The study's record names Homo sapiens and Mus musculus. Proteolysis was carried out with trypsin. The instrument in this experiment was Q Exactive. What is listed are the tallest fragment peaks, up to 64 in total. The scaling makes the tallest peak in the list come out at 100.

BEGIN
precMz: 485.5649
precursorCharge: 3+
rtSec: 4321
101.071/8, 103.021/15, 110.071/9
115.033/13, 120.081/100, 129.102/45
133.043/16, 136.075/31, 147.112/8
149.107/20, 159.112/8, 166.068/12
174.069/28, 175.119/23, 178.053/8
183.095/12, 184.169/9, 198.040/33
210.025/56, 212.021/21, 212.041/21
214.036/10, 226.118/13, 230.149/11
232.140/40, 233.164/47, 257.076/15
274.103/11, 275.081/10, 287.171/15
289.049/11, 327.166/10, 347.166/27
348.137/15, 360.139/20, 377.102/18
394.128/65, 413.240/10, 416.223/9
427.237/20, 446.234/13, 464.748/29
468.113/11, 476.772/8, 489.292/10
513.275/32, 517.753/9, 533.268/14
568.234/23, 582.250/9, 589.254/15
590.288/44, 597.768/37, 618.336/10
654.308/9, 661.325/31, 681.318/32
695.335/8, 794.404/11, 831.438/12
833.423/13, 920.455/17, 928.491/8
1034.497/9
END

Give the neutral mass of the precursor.
It is 1453.673 Da, since (m/z − 1.00728) × 3 gives that value.

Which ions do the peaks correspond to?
{"101.07": "immonium Q", "120.08": "immonium F", "133.04": "immonium C(cam)", "175.12": "y1", "233.16": "a2", "489.29": "y3", "517.75": "y8^2", "589.25": "y9-NH3^2", "597.77": "y9^2", "618.34": "y4", "654.31": "y10^2", "833.42": "y6", "920.46": "y7", "1034.50": "y8"}

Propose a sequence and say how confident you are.
  FLC[Carbamidomethyl]NSSQEWKR - almost certain
Probable second peptide in the scan: VSDHEILAGSVDGR, charge 3, m/z 485.58; its peaks: y2 232.14, y3 347.17, y4 446.23, y5 533.27, b5 568.23, y6 590.29, y7 661.33, b6 681.32, b7 794.40